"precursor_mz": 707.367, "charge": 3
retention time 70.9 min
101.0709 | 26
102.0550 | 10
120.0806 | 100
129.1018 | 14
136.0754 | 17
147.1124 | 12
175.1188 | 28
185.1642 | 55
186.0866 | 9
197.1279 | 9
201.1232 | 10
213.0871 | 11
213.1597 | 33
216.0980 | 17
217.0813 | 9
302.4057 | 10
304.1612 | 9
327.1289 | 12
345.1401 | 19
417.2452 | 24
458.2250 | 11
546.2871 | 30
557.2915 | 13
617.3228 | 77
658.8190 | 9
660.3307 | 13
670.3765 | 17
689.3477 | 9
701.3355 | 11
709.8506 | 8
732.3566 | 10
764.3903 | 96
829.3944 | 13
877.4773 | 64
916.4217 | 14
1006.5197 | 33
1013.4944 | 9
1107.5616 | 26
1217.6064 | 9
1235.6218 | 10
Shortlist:
  VLSEQLSQQTELFAEIER 0.99
Modified residues: none
Chemical formula: C92H150N24O33
Bonds covered: 13 of 17
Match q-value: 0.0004
Residues the ladder does not order: V1-L2, S3-Q5, S7-Q8
Labelled peaks:
* 175.12 = y1
* 304.16 = y2
* 417.25 = y3
* 546.29 = y4
* 617.32 = y5
* 764.39 = y6
* 877.48 = y7
* 1006.52 = y8
* 1107.56 = y9
* 1235.62 = y10
* 213.16 = b2
* 557.29 = b5
* 670.38 = b6
* 1217.61 = y10-H2O
* 185.16 = a2
* 201.12 = LS internal
* 216.10 = SQ internal
* 217.08 = SE internal
* 327.13 = SEQ-H2O internal
* 345.14 = SEQ internal
* 458.23 = LSEQ internal
* 101.07 = immonium Q
* 102.06 = immonium E
* 120.08 = immonium F

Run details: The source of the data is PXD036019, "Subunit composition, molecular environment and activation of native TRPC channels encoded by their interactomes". Organisms in this study: Mus musculus and Rattus norvegicus. Experimental condition: material: brain plasma membrane-enriched fraction; genotype: TRPC1 knockout; treatment: affinity purification with anti-TRPC1 antibodies (1A+1B); extract: solubilised in ComplexioLyte CL-91. Enzymatic digestion was performed using trypsin.